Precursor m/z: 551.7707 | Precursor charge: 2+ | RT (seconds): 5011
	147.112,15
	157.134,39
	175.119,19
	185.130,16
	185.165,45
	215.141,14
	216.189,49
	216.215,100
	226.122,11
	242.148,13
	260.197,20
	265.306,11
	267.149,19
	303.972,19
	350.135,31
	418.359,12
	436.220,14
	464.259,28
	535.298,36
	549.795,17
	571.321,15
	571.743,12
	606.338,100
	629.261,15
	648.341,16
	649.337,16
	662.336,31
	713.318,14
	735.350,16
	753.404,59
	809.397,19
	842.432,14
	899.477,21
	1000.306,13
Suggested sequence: SDFFAAAFAR - high, 99%
Modifications: none | Theoretical neutral mass: 1101.5243 Da | Explained intensity: 31% | Bond coverage: 5 of 9 | Protein match: Tubulin-specific chaperone C (TBCC, Q3SZE9)
Peak identities: 606.338 y6, 753.404 y7, 535.298 y5, 350.135 b3, 464.259 y4, 175.119 y1

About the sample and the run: The specimen is from Bos taurus. Recorded for this sample: material: hypothalamic arcuate nucleus. Digestion of the proteins employed trypsin. Setup: Q Exactive HF, HCD.